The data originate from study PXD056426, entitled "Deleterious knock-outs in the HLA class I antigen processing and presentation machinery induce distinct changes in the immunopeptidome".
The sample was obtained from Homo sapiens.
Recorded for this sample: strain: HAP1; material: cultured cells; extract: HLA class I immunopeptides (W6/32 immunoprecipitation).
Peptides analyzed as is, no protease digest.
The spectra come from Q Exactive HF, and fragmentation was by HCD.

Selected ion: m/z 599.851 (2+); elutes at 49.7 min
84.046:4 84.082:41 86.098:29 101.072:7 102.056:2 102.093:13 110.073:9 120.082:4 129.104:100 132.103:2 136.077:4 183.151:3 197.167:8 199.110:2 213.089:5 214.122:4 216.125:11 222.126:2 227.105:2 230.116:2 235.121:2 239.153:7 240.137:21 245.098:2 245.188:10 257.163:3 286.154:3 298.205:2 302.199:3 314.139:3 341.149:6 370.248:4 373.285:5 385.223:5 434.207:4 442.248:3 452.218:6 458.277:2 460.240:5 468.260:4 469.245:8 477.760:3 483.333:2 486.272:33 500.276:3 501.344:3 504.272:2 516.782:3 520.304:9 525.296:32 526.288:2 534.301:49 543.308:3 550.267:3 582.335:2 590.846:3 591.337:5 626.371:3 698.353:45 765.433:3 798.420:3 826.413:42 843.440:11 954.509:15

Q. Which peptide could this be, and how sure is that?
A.
#1 REVTPDQKLL (confidence 0.99)

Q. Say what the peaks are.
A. {"b9++": 534.301, "b6": 698.353, "b7": 826.413, "immonium K-NH3": 84.082, "b4": 486.272, "b9-H2O++": 525.296, "immonium L/I": 86.098, "b8": 954.509, "y2": 245.188, "b4-NH3": 469.245, "immonium Q": 101.072, "int PDQ": 341.149, "y3": 373.285, "int PD": 213.089, "b3": 385.223, "precursor-NH3++": 591.337, "immonium E-H2O": 84.046, "int QKL": 370.248, "b4-H2O": 468.260, "int QK": 257.163, "y4": 501.344, "precursor-H2O++": 590.846, "b2": 286.154, "a7": 798.420, "b8++": 477.760, "int TPD": 314.139, "y4-H2O": 483.333, "a4": 458.277, "y1": 132.103, "immonium E": 102.056, "int TP": 199.110, "int PDQKL": 582.335}

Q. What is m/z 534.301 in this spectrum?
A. The ion at m/z 534.301 is b9++, corresponding to the first 9 residues (REVTPDQKL), charge 2+.

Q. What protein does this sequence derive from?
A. PRELI domain-containing protein 1, mitochondrial (PRELID1, Q9Y255), residues 42 to 51.

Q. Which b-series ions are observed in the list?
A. b2, b3, b4, b6, b7, b8 and b9.